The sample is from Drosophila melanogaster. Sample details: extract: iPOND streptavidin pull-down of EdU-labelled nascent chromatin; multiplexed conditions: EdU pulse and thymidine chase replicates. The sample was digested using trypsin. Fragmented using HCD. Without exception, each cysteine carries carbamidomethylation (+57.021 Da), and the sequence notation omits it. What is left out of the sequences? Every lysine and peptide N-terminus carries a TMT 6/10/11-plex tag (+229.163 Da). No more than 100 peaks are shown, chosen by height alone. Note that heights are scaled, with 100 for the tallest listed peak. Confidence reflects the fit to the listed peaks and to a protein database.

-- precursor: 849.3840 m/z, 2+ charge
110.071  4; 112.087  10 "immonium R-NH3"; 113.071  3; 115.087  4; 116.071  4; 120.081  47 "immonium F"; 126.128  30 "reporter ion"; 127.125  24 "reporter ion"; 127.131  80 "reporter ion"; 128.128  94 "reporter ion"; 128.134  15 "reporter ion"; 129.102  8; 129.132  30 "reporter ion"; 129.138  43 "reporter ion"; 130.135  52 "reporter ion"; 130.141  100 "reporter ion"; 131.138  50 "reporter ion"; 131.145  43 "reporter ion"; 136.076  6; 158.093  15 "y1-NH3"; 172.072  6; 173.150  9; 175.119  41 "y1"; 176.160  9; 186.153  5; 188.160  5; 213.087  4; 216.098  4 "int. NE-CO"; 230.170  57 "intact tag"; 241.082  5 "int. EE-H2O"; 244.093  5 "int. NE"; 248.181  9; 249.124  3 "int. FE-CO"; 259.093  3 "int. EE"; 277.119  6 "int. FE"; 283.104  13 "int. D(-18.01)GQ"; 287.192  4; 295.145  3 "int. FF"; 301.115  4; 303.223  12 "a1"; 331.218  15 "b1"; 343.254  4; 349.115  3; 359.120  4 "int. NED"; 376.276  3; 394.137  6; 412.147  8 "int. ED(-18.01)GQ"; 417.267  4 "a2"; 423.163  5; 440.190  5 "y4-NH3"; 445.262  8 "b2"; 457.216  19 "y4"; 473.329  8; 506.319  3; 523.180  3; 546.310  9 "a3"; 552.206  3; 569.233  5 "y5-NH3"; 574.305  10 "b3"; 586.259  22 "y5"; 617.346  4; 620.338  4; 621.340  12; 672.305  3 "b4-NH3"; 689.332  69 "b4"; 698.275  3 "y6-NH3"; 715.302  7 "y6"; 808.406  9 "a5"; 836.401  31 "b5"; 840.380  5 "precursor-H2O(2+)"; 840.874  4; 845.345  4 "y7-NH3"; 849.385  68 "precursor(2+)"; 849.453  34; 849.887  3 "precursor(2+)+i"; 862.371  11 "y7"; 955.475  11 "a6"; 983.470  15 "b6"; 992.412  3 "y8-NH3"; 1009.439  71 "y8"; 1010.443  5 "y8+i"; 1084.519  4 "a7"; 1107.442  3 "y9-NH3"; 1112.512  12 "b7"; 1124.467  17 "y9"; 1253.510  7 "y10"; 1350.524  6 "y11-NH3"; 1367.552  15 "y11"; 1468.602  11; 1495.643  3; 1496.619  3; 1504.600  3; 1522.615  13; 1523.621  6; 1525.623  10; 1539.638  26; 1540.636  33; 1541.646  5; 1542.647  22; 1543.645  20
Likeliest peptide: TNEDFFEED(-18.01)GQR [0.85]; else something else [0.15]
PTMs: dehydration on D9 | Elemental formula: C70[13C]4H105N18[15N]O27 | Monoisotopic mass: 1696.7532 Da | Precursor error: +0.2 ppm | Precursor neutral mass: 1696.753 Da